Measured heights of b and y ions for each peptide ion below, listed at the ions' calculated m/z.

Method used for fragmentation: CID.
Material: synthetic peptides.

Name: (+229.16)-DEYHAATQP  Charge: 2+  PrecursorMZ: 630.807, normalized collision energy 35
(573.275,10000) b8²⁺
(458.712,1400) y8²⁺
(509.246,1300) b7²⁺
(916.436,600) b6
(774.362,500) b4
(845.399,500) b5
(1017.484,500) b7
(423.203,400) b5²⁺
(474.240,300) b2
(387.685,200) b4²⁺
(345.197,100) b1
(487.251,100) y5

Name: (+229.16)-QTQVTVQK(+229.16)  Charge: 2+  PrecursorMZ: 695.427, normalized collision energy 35
(686.403,10000) b4
(1032.625,5181) y7
(704.450,3315) y4
(376.276,3162) y1
(587.335,2900) b3
(504.334,2747) y2
(803.519,2177) y5
(358.229,2073) b1
(787.451,2073) b5
(886.520,1761) b6
(1014.578,1710) b7
(603.403,1658) y3
(459.276,1450) b2
(931.577,1450) y6
(402.263,104) y5²⁺
(466.292,104) y6²⁺

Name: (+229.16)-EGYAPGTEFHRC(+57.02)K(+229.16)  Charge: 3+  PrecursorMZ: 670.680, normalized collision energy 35
(650.335,10000) b4
(826.414,8999) y12²⁺
(488.771,7598) y5²⁺
(680.853,5200) y9²⁺
(716.372,3999) y10²⁺
(632.327,3501) y8²⁺
(536.306,3401) y2
(579.298,3101) b3
(1034.499,2700) b8
(659.817,2100) b10²⁺
(737.867,1801) b11²⁺
(359.213,1700) b1
(376.276,1500) y1
(416.234,1100) b2
(817.883,1100) b12²⁺
(1181.568,1100) b9
(797.904,1000) y11²⁺
(905.457,1000) b7
(553.292,800) y6²⁺
(804.409,800) b6
(1360.699,800) y9
(603.816,700) y7²⁺
(415.237,600) y4²⁺
(346.707,500) y3²⁺
(692.407,500) y3
(747.387,500) b5
(829.466,500) y4
(976.535,400) y5
(1206.625,400) y7
(1105.577,200) y6
(1318.627,200) b10

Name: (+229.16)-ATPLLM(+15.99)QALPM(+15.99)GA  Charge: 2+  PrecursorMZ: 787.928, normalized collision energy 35
(1184.691,10000) b9
(391.165,7002) y4
(1071.607,1000) b8
(504.249,800) y5
(725.476,700) b5
(703.344,500) y7
(850.380,400) y8
(872.511,400) b6
(402.255,300) b2
(1000.570,300) b7
(1173.601,300) y11
(294.112,200) y3
(575.286,200) y6
(612.392,200) b4
(963.464,200) y9
(301.207,100) b1
(1274.648,100) y12

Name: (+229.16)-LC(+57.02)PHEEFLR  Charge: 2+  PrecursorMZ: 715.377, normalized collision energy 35
(927.468,10000) y7
(503.285,5098) b2
(571.779,4099) b7²⁺
(1087.499,3999) y8
(498.245,3799) b6²⁺
(564.314,3799) y4
(343.254,3301) b1
(866.439,2800) b5
(995.482,2700) b6
(435.271,2600) y3
(693.357,2000) y5
(1255.634,2000) b8
(737.397,1899) b4
(433.723,1400) b5²⁺
(628.321,1300) b8²⁺
(1142.550,1200) b7
(415.711,800) y6²⁺
(830.416,800) y6
(369.202,700) b4²⁺
(544.253,400) y8²⁺
(600.338,400) b3
(288.203,200) y2
(464.238,200) y7²⁺

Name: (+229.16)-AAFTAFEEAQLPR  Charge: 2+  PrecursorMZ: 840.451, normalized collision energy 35
(584.352,10000) y5
(691.398,7300) b5
(1161.590,6602) y10
(1096.551,6001) b8
(713.394,5601) y6
(1379.695,5498) y12
(967.509,5298) b7
(989.505,5098) y8
(1308.658,5000) y11
(372.244,4900) b2
(519.313,4500) b3
(1060.542,4500) y9
(620.361,4399) b4
(1408.731,3000) b11
(1295.647,2900) b10
(301.207,2700) b1
(1167.588,1600) b9
(272.172,900) y2
(385.256,800) y3
(513.314,800) y4
(690.351,600) y12²⁺
(1505.784,300) b12
(495.256,200) y8²⁺

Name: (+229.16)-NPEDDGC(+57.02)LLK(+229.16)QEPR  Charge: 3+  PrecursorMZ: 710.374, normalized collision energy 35
(929.474,10000) b12²⁺
(665.379,9302) y9²⁺
(800.362,5898) b5
(272.172,3799) y2
(685.335,3799) b4
(893.454,3701) y13²⁺
(722.893,2500) y10²⁺
(344.213,1899) b1
(864.953,1100) b11²⁺
(780.406,800) y11²⁺
(978.001,800) b13²⁺
(570.308,700) b3
(886.531,400) y5
(1017.414,400) b7
(500.311,300) y6²⁺
(529.273,300) y4
(857.384,300) b6
(999.615,300) y6
(443.769,200) y5²⁺
(556.853,200) y7²⁺
(636.868,200) y8²⁺
(844.927,200) y12²⁺
(1243.583,200) b9
(1112.699,100) y7
(1130.499,100) b8

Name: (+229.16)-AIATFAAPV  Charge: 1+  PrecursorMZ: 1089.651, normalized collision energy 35
(875.519,10000) b7
(804.482,3000) b6
(733.445,800) b5
(586.376,500) b4
(485.328,300) b3
(972.572,300) b8
(414.291,200) b2

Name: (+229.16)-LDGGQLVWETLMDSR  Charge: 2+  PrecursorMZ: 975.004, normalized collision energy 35
(1491.726,10000) y13
(458.281,7100) b2
(1687.856,7100) b13
(912.535,5400) b7
(700.383,3501) b5
(813.467,3000) b6
(1037.472,3000) y8
(722.350,2400) y6
(1227.657,2400) b9
(1606.753,2400) y14
(1249.625,2200) y10
(1136.541,1899) y9
(851.393,1300) y7
(1098.615,1200) b8
(1572.829,1200) b12
(343.254,1100) b1
(377.178,700) y3
(1774.888,700) b14
(1328.705,600) b10
(1441.789,600) b11
(515.303,500) b3
(572.324,500) b4
(1434.705,500) y12
(621.302,400) y5
(1377.683,400) y11
(717.856,300) y12²⁺
(803.880,300) y14²⁺
(508.218,200) y4
(689.345,200) y11²⁺
(746.367,200) y13²⁺

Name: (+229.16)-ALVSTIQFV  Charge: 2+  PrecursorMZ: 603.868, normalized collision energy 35
(942.582,10000) b7
(814.524,5185) b6
(265.155,3703) y2
(513.360,3703) b3
(393.213,2593) y3
(694.377,1482) y6
(701.440,1111) b5

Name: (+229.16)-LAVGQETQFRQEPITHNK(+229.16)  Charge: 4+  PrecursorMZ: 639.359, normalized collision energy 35
(490.319,10000) y2
(914.002,9785) b14²⁺
(808.933,9253) b12²⁺
(469.785,6914) y6²⁺
(727.053,5957) b17³⁺
(627.378,4788) y3
(576.651,4363) y12³⁺
(314.192,4148) y3²⁺
(964.526,3618) b15²⁺
(376.276,3086) y1
(364.716,2979) y4²⁺
(728.425,2659) y4
(689.039,2446) b16³⁺
(680.383,2021) b10²⁺
(827.482,1809) b6
(857.460,1702) b13²⁺
(744.412,1595) b11²⁺
(738.061,1489) y17³⁺
(513.360,1383) b3
(414.291,1277) b2
(570.381,1277) b4
(681.359,958) y15³⁺
(698.440,851) b5
(749.920,851) y10²⁺
(714.382,638) y16³⁺
(343.254,532) b1
(542.969,532) y11³⁺
(813.949,532) y11²⁺
(313.526,425) y6³⁺
(928.530,425) b7
(500.282,319) y10³⁺
(598.335,319) y8²⁺
(864.473,319) y12²⁺
(421.258,213) y5²⁺
(451.260,213) y9³⁺
(534.306,213) y7²⁺
(619.665,213) y13³⁺
(676.386,213) y9²⁺
(928.994,213) y13²⁺
(938.562,213) y6
(1021.534,213) y15²⁺
(1056.589,213) b8
(356.540,106) y7³⁺
(841.509,106) y5
(1203.657,106) b9

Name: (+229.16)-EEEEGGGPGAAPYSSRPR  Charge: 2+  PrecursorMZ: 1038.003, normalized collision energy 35
(746.341,10000) b4
(858.900,9248) y17²⁺
(1329.666,9033) y14
(1213.553,7417) b11
(917.405,7095) b7
(950.947,6987) b17²⁺
(794.379,6665) y16²⁺
(1142.516,4409) b10
(488.255,4302) b2
(665.337,3872) y14²⁺
(862.453,3765) y7
(617.298,3655) b3
(729.858,3547) y15²⁺
(1458.708,2903) y15
(860.383,2688) b6
(1004.527,2688) y9
(359.213,2151) b1
(1158.601,2043) y11
(933.490,1936) y8
(803.362,1827) b5
(1803.835,1827) b16
(1071.479,1720) b9
(1014.458,1613) b8
(1587.751,1613) y16
(1900.887,1505) b17
(1473.670,1398) b13
(1215.623,1290) y12
(1272.644,860) y13
(1560.702,753) b14
(602.337,538) y5
(1716.794,538) y17
(515.305,430) y4
(902.421,430) b16²⁺
(428.273,323) y3
(765.400,323) y6
(1310.606,323) b12
(1647.734,323) b15
(636.826,107) y13²⁺

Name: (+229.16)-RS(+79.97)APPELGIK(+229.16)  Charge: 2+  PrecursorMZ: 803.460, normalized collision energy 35
(982.613,10000) y7
(659.465,3999) y4
(1053.651,3899) y8
(376.276,3201) y1
(947.455,2400) b6
(546.381,2300) y3
(1230.645,2300) b9
(386.271,2000) b1
(527.329,1400) y8²⁺
(624.307,1200) b3
(1060.539,1200) b7
(1220.649,1100) y9
(885.561,900) y6
(721.360,700) b4
(788.508,700) y5
(489.360,300) y2
(1117.560,300) b8
(474.231,200) b6²⁺
(530.773,200) b7²⁺
(553.270,200) b2
(818.412,200) b5
(559.284,100) b8²⁺

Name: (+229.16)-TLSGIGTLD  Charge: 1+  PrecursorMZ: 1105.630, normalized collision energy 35
(859.509,10000) b7
(972.593,9702) b8
(701.440,8101) b5
(588.355,6099) b4
(758.461,4299) b6
(531.334,3201) b3
(444.302,2200) b2
(331.218,700) b1
(775.420,300) y8
(662.336,100) y7